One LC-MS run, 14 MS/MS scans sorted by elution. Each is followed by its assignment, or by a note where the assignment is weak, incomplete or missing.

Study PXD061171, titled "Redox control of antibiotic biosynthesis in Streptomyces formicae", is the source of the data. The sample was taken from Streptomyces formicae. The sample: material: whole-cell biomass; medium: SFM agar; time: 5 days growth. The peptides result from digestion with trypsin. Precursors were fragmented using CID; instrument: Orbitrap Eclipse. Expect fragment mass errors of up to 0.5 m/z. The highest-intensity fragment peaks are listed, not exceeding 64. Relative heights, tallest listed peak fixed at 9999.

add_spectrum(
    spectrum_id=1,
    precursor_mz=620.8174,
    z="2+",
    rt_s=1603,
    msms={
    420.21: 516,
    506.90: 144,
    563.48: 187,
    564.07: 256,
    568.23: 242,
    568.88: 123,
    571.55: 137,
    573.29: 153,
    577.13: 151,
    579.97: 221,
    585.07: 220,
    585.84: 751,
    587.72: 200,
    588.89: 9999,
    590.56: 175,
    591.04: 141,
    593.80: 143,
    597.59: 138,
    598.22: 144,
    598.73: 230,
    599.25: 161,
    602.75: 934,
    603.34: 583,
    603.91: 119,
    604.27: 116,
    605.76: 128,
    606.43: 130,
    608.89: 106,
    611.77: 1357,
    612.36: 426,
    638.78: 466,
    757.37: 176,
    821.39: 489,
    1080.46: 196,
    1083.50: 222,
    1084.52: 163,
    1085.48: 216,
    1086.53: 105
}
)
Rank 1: [+304.2071]-DGTM[+15.9949]QNVR (0.60)
Interpreted peaks:
m/z 420.21: b1
m/z 611.77: prec-18^2
m/z 821.39: y7

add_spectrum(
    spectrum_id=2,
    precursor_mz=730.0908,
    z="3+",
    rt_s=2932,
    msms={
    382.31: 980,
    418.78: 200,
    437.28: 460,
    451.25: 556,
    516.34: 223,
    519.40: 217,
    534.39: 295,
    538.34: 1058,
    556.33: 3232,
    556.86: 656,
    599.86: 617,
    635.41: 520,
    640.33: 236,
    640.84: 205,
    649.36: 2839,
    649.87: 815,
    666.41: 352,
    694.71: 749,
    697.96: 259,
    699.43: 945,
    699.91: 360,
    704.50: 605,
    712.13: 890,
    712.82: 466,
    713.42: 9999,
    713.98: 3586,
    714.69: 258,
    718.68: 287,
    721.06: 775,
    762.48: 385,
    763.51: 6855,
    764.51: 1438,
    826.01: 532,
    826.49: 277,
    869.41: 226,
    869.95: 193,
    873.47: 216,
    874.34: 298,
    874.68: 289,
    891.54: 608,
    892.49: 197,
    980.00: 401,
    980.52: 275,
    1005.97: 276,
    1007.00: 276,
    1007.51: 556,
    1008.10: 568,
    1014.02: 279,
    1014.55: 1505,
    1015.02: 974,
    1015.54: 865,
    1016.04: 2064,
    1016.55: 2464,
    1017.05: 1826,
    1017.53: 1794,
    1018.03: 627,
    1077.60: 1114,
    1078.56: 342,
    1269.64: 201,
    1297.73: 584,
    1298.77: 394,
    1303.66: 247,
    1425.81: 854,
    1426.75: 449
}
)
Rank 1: [+304.2071]-K[+304.2071]VC[+57.0215]DSVQPQSK[+304.2071] (0.99)
Matched intensity: 49%
Interpreted peaks:
m/z 382.31: y4^2
m/z 451.25: y1
m/z 538.34: y2
m/z 556.33: b4^2
m/z 599.86: b5^2
m/z 649.87: b6^2
m/z 666.41: y3
m/z 713.42: b7^2
m/z 763.51: y4
m/z 764.51: y4 13C
m/z 826.01: b9^2
m/z 869.41: b10^2
m/z 891.54: y5
m/z 892.49: y5 13C
m/z 1077.60: y7
m/z 1078.56: y7 13C
m/z 1297.73: b6
m/z 1298.77: b6 13C
m/z 1425.81: b7
m/z 1426.75: b7 13C

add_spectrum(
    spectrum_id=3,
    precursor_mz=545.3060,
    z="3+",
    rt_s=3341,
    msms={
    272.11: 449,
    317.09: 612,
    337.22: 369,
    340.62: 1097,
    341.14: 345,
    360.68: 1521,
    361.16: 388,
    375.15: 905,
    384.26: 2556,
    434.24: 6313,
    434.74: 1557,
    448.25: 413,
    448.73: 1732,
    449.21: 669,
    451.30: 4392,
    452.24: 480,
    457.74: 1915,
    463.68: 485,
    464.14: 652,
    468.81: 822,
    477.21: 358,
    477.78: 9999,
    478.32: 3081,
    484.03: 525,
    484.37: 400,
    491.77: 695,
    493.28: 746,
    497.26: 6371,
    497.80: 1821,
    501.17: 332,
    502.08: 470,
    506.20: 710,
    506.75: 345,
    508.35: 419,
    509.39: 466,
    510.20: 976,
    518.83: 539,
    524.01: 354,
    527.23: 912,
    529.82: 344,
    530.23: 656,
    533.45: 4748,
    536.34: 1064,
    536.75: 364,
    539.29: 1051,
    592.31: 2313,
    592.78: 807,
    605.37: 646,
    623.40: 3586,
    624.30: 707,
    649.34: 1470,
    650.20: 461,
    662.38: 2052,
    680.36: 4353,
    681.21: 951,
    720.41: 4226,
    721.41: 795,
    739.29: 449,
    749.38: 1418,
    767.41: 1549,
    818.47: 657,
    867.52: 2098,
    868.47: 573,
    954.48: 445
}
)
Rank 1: [+304.2071]-SSAVAFSGDGK[+304.2071] (0.99)
Matched intensity: 72%
Interpreted peaks:
m/z 340.62: y4^2
m/z 360.68: b5^2
m/z 375.15: y5-18^2
m/z 384.26: y5^2
m/z 434.24: b6^2
m/z 448.73: y6-18^2
m/z 451.30: y1
m/z 452.24: y1 13C
m/z 457.74: y6^2
m/z 468.81: b7-18^2
m/z 477.78: b7^2
m/z 493.28: y7^2
m/z 497.26: b8-18^2
m/z 508.35: y2
m/z 539.29: prec-18^3
m/z 592.31: b10^2
m/z 605.37: y3-18
m/z 623.40: y3
m/z 624.30: y3 13C
m/z 649.34: b4
m/z 650.20: b4 13C
m/z 662.38: y4-18
m/z 680.36: y4
m/z 681.21: y4 13C
m/z 720.41: b5
m/z 721.41: b5 13C
m/z 749.38: y5-18
m/z 767.41: y5
m/z 867.52: b6
m/z 868.47: b6 13C
m/z 954.48: b7

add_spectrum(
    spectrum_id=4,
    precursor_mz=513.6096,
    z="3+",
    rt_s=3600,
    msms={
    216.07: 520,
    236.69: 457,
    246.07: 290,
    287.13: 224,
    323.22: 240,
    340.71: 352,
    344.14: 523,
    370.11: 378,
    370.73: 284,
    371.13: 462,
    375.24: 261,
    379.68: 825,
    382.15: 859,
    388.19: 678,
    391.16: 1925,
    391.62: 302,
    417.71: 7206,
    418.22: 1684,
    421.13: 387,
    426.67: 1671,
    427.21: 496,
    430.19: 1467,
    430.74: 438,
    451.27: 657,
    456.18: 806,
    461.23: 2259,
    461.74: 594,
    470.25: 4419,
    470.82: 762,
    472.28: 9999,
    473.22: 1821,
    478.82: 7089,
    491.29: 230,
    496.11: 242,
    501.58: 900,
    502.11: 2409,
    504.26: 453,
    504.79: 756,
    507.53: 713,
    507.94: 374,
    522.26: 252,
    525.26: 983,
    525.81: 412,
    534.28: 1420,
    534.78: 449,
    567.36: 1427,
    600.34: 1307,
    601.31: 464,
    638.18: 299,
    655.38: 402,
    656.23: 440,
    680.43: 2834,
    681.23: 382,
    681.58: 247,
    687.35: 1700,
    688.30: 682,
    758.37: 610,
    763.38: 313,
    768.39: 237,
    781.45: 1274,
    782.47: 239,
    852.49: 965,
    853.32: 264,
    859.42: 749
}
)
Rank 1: [+304.2071]-DFITASQPEAR (0.99)
Matched intensity: 60%
Interpreted peaks:
m/z 375.24: y3
m/z 379.68: y7^2
m/z 417.71: b5-18^2
m/z 426.67: b5^2
m/z 430.19: y8^2
m/z 461.23: b6-18^2
m/z 470.25: b6^2
m/z 472.28: y4
m/z 473.22: y4 13C
m/z 525.26: b7-18^2
m/z 534.28: b7^2
m/z 567.36: b2
m/z 600.34: y5
m/z 601.31: y5 13C
m/z 680.43: b3
m/z 687.35: y6
m/z 688.30: y6 13C
m/z 758.37: y7
m/z 781.45: b4
m/z 782.47: b4 13C
m/z 852.49: b5
m/z 853.32: b5 13C
m/z 859.42: y8

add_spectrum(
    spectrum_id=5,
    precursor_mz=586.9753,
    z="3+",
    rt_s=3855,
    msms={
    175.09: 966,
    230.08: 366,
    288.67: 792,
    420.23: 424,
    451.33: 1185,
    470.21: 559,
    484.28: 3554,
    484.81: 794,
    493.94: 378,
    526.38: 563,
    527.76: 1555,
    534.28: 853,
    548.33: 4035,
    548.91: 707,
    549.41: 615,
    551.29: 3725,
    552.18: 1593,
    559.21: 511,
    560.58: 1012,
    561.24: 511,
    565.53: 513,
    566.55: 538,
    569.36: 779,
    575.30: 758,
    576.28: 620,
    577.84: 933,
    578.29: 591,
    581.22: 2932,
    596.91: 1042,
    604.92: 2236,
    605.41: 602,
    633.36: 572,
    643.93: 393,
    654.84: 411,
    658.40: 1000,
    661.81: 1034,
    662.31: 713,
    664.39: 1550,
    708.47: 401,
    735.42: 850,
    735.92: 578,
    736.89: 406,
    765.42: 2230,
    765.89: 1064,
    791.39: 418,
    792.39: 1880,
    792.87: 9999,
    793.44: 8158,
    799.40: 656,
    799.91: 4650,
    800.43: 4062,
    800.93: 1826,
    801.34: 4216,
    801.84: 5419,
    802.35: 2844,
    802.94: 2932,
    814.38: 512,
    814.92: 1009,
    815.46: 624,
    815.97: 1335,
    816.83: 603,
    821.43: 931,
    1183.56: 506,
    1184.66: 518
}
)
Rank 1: [+304.2071]-RDVYEQLGGFDR (0.99)
Matched intensity: 38%
Interpreted peaks:
m/z 175.09: y1
m/z 288.67: b2^2
m/z 484.28: b5^2
m/z 548.33: a2 or b6^2
m/z 551.29: y5
m/z 552.18: y5 13C
m/z 581.22: prec-18^3
m/z 604.92: b7^2
m/z 633.36: b8^2
m/z 658.40: b3-17
m/z 661.81: b9^2
m/z 664.39: y6
m/z 735.42: b10^2
m/z 792.39: y7
m/z 792.87: b11^2
m/z 821.43: b4-17
m/z 1183.56: y10

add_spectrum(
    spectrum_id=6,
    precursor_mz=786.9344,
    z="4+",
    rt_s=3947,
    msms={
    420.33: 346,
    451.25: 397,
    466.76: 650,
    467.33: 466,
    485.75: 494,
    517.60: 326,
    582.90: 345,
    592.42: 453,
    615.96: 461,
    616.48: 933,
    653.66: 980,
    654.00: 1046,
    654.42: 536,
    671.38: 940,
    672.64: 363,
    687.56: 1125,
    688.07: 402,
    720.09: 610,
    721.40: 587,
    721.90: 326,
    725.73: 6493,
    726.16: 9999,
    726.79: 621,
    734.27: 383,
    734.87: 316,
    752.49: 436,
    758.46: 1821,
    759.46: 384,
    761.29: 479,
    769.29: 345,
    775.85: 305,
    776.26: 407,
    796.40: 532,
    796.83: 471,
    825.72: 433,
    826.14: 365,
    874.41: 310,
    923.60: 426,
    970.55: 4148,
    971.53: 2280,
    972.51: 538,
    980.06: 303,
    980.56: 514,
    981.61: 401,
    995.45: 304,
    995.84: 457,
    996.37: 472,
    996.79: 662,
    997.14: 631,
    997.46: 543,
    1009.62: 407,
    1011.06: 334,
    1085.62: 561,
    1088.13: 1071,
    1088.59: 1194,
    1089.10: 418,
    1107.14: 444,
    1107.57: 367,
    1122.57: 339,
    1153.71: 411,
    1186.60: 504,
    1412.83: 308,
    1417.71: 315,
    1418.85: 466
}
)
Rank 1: [+304.2071]-LREGGDEGK[+304.2071]PVVLTDPDSPAGSALR (0.90)
Matched intensity: 49%
Interpreted peaks:
m/z 466.76: b6^2
m/z 485.75: y10^2
m/z 616.48: b12^3
m/z 654.00: b13^3
m/z 671.38: y7
m/z 687.56: b14^3
m/z 726.16: b15^3
m/z 758.46: y8
m/z 759.46: y8 13C
m/z 923.60: b12^2
m/z 970.55: y10
m/z 971.53: y10 13C
m/z 1085.62: y11
m/z 1088.59: b15^2
m/z 1107.14: y19^2
m/z 1186.60: y12

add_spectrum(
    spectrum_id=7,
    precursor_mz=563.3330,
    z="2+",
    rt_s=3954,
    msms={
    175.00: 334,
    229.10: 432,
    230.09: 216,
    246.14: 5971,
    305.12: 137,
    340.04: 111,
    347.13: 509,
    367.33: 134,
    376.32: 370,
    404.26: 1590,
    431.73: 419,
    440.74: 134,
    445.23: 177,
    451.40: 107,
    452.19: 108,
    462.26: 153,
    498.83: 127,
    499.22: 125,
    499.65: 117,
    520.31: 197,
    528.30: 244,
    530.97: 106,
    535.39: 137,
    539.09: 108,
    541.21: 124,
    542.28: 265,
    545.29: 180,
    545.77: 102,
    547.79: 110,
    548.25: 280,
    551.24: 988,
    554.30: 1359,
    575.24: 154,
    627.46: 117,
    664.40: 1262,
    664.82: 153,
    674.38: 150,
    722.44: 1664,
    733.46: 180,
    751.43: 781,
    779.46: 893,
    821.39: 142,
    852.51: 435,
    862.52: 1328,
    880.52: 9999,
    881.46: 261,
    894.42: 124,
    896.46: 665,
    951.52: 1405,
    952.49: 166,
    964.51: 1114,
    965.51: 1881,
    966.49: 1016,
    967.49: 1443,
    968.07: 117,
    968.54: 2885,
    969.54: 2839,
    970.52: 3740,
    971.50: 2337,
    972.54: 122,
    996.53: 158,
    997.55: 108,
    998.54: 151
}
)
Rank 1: [+304.2071]-VFLSEAR (0.99)
Matched intensity: 53%
Interpreted peaks:
m/z 175.00: y1
m/z 229.10: y2-17
m/z 246.14: y2
m/z 376.32: a1
m/z 404.26: b1
m/z 551.24: b2
m/z 554.30: prec-18^2
m/z 664.40: b3
m/z 722.44: y6
m/z 751.43: b4
m/z 852.51: a5
m/z 862.52: b5-18
m/z 880.52: b5
m/z 881.46: b5 13C
m/z 951.52: b6
m/z 952.49: b6 13C

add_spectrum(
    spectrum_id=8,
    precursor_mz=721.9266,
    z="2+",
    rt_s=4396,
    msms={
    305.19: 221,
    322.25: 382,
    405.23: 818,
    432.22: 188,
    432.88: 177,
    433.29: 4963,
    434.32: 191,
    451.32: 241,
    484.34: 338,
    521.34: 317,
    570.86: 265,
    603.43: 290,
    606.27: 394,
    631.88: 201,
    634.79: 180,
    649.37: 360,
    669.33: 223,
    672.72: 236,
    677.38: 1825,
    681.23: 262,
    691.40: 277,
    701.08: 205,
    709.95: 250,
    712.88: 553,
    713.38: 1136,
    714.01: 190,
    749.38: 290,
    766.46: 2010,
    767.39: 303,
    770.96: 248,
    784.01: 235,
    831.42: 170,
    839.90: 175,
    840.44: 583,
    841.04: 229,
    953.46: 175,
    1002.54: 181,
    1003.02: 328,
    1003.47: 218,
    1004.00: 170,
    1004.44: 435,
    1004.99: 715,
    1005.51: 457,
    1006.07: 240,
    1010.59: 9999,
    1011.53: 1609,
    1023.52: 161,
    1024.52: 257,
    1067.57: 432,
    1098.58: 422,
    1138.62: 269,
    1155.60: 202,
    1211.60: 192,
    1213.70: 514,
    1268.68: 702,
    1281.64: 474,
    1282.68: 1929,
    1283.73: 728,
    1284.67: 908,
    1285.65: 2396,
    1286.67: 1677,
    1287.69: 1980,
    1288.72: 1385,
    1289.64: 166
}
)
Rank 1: [+304.2071]-QPFPGPGLGIR (0.99)
Matched intensity: 52%
Interpreted peaks:
m/z 405.23: a1
m/z 433.29: b1
m/z 434.32: b1 13C
m/z 649.37: a3
m/z 669.33: y7
m/z 677.38: b3
m/z 712.88: prec-18^2
m/z 749.38: y8-17
m/z 766.46: y8
m/z 767.39: y8 13C
m/z 831.42: b5
m/z 1010.59: y10
m/z 1011.53: y10 13C
m/z 1098.58: b8
m/z 1138.62: b9-17
m/z 1155.60: b9
m/z 1268.68: b10

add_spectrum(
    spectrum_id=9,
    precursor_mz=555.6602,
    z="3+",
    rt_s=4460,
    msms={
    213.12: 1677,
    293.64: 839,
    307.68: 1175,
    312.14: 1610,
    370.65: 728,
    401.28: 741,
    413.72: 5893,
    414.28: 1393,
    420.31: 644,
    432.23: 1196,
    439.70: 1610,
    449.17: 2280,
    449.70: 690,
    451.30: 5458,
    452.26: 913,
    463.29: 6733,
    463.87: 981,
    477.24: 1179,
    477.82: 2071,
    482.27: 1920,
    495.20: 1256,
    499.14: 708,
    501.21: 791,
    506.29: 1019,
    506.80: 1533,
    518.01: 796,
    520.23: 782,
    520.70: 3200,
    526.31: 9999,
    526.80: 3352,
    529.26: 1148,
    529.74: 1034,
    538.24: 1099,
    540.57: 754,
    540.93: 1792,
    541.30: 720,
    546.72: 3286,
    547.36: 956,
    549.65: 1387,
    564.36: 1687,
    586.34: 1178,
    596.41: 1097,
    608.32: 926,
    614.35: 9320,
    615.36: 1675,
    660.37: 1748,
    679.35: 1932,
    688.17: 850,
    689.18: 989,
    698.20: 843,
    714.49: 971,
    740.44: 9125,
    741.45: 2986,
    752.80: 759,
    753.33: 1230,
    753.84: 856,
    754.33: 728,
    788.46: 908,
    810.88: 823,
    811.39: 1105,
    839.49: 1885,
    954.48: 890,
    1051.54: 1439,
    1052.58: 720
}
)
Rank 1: [+304.2071]-ATHPDVPLELLR (0.99)
Matched intensity: 49%
Interpreted peaks:
m/z 307.68: b3^2
m/z 370.65: y6^2
m/z 401.28: y3
m/z 413.72: b5^2
m/z 420.31: y7^2
m/z 463.29: b6^2
m/z 477.24: b2
m/z 477.82: y8^2
m/z 526.31: y9^2
m/z 549.65: prec-18^3
m/z 596.41: b3-18
m/z 614.35: b3
m/z 615.36: b3 13C
m/z 740.44: y6
m/z 741.45: y6 13C
m/z 839.49: y7
m/z 954.48: y8
m/z 1051.54: y9
m/z 1052.58: y9 13C

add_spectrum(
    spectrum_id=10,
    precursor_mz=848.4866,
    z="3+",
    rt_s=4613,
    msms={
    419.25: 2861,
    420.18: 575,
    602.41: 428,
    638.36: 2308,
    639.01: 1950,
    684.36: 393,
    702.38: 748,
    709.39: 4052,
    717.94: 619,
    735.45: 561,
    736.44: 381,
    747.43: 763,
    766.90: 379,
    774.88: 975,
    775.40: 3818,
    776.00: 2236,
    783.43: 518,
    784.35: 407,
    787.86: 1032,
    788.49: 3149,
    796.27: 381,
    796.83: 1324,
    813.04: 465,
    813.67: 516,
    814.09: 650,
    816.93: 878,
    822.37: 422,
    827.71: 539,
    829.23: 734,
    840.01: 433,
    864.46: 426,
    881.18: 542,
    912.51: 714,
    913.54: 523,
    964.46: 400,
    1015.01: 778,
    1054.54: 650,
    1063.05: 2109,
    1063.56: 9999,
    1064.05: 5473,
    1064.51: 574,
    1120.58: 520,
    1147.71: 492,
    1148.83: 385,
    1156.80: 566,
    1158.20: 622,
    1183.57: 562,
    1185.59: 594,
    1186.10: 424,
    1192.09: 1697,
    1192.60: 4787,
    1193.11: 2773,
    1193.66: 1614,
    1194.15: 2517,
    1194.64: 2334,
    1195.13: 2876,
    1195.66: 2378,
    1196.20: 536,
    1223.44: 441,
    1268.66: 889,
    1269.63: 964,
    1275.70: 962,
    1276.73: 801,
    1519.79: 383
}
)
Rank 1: [+304.2071]-NPPAVELGADGAALVEAGK[+304.2071]R (0.90)
Matched intensity: 32%
Interpreted peaks:
m/z 419.25: b1
m/z 420.18: b1 13C
m/z 638.36: y10^2
m/z 684.36: b4
m/z 709.39: y19^3
m/z 735.45: y4
m/z 783.43: b5
m/z 816.93: y14^2
m/z 864.46: y5
m/z 881.18: y15^2
m/z 912.51: b6
m/z 913.54: b6 13C
m/z 1063.56: y19^2
m/z 1147.71: y8
m/z 1148.83: y8 13C
m/z 1268.66: b10
m/z 1275.70: y10
m/z 1276.73: y10 13C

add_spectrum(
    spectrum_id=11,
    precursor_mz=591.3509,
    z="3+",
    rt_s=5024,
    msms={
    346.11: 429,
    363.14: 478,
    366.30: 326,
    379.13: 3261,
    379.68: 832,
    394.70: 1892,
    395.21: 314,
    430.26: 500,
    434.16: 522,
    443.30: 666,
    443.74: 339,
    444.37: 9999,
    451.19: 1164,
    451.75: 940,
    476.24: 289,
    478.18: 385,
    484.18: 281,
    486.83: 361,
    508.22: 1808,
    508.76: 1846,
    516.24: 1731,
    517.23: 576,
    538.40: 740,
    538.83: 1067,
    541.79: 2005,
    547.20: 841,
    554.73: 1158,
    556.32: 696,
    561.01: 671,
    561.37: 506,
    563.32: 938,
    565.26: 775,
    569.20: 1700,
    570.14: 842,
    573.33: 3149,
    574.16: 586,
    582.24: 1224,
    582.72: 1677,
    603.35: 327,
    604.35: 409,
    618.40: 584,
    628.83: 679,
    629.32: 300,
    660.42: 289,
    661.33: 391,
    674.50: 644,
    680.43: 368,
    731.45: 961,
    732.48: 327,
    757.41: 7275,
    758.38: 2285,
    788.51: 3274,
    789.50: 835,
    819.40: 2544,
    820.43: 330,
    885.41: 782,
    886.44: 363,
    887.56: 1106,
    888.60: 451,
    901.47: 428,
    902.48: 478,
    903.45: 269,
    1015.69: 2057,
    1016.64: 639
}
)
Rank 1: [+304.2071]-ITVLGVQPGSPPFR (0.99)
Matched intensity: 56%
Interpreted peaks:
m/z 379.13: y7^2
m/z 394.70: b5^2
m/z 443.30: y8^2
m/z 444.37: b6^2
m/z 508.76: b7^2
m/z 516.24: y4
m/z 517.23: y4 13C
m/z 603.35: y5
m/z 618.40: b3
m/z 628.83: b10^2
m/z 660.42: y6
m/z 731.45: b4
m/z 732.48: b4 13C
m/z 757.41: y7
m/z 758.38: y7 13C
m/z 788.51: b5
m/z 789.50: b5 13C
m/z 885.41: y8
m/z 886.44: y8 13C
m/z 887.56: b6
m/z 888.60: b6 13C
m/z 1015.69: b7
m/z 1016.64: b7 13C

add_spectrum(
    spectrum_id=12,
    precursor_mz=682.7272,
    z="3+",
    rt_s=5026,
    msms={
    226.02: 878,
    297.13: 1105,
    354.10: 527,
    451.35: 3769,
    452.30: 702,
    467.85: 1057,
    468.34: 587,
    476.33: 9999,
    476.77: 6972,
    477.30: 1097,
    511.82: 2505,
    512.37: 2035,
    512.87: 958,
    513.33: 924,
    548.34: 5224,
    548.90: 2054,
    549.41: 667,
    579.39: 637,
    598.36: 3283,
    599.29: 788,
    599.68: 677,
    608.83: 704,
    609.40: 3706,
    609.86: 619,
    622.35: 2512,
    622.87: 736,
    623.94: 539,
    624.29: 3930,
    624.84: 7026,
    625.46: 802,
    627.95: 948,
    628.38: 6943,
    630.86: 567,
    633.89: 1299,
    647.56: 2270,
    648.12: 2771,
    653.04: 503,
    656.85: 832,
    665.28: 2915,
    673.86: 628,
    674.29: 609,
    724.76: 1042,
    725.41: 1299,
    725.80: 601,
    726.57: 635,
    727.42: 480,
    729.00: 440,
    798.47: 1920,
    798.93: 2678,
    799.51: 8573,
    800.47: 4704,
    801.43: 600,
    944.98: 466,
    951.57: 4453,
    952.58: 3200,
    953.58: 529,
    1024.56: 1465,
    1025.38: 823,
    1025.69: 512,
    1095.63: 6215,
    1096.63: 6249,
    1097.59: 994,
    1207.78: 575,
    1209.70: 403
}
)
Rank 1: [+304.2071]-FYALPQAPQQFK[+304.2071] (0.99)
Matched intensity: 48%
Interpreted peaks:
m/z 451.35: y1
m/z 476.33: y5^2
m/z 511.82: y6^2
m/z 548.34: b7^2
m/z 598.36: y2
m/z 599.29: y2 13C
m/z 624.84: y8^2
m/z 724.76: b10^2
m/z 798.93: b11^2
m/z 799.51: b4
m/z 800.47: b4 13C
m/z 951.57: y5
m/z 952.58: y5 13C
m/z 1024.56: b6
m/z 1025.38: b6 13C
m/z 1095.63: b7

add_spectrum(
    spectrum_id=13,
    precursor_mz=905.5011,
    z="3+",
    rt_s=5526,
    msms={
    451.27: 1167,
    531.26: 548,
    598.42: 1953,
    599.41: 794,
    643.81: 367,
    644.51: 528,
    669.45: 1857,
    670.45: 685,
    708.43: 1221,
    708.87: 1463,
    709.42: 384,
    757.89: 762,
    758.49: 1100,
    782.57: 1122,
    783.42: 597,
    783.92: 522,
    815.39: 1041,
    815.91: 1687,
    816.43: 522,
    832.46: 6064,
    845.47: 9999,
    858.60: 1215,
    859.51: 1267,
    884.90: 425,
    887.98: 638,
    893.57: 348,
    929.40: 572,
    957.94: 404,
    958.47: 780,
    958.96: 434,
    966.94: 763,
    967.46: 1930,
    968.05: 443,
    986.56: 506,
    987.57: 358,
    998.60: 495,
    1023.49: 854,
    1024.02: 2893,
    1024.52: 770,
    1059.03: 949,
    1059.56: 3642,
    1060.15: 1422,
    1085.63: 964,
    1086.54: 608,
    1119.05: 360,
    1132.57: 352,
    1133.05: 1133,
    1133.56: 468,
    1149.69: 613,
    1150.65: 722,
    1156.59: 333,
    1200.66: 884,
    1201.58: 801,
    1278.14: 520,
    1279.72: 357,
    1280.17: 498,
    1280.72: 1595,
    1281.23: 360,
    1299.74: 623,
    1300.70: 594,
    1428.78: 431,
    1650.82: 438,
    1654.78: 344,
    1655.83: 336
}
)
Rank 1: [+304.2071]-VILLDGAYHEVDSSELAFK[+304.2071] (0.99)
Matched intensity: 42%
Interpreted peaks:
m/z 451.27: y1
m/z 598.42: y2
m/z 599.41: y2 13C
m/z 643.81: b9^2
m/z 669.45: y3
m/z 670.45: y3 13C
m/z 708.87: b10^2
m/z 757.89: b11^2
m/z 782.57: y4
m/z 815.91: b12^2
m/z 858.60: b5
m/z 967.46: b15^2
m/z 998.60: y6
m/z 1024.02: b16^2
m/z 1059.56: b17^2
m/z 1085.63: y7
m/z 1086.54: y7 13C
m/z 1133.05: b18^2
m/z 1149.69: b8
m/z 1200.66: y8
m/z 1201.58: y8 13C
m/z 1299.74: y9
m/z 1300.70: y9 13C
m/z 1428.78: y10

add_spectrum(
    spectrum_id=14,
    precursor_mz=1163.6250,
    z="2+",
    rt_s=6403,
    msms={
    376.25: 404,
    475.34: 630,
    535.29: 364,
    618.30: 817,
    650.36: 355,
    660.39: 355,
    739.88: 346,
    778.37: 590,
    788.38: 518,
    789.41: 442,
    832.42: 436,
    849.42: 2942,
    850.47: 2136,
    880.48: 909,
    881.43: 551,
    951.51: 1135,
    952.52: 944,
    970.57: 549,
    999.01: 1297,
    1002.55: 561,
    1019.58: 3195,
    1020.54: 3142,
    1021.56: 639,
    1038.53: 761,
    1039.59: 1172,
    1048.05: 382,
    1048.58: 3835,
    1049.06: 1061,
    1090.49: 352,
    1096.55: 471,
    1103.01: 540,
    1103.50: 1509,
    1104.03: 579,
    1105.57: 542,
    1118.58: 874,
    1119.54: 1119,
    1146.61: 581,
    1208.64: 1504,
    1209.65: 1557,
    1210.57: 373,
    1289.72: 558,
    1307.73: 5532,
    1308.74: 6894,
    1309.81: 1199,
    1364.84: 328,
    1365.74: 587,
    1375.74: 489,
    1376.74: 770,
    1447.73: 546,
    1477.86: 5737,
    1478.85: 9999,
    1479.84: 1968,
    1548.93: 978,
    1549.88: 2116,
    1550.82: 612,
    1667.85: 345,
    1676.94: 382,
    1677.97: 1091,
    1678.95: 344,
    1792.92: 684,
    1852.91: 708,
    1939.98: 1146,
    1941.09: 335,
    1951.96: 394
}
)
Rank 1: [+304.2071]-AVGQGYASGLVGIAQDFGVNV (0.99)
Matched intensity: 35%
Interpreted peaks:
m/z 376.25: b1
m/z 475.34: b2
m/z 535.29: y5
m/z 650.36: y6
m/z 660.39: b4
m/z 778.37: y7
m/z 832.42: y8-17
m/z 849.42: y8
m/z 880.48: b6
m/z 881.43: b6 13C
m/z 951.51: b7
m/z 1002.55: y10-17
m/z 1019.58: y10
m/z 1038.53: b8
m/z 1118.58: y11
m/z 1208.64: b10
m/z 1289.72: b11-18
m/z 1307.73: b11
m/z 1364.84: b12
m/z 1375.74: y14
m/z 1477.86: b13
m/z 1548.93: b14
m/z 1676.94: b15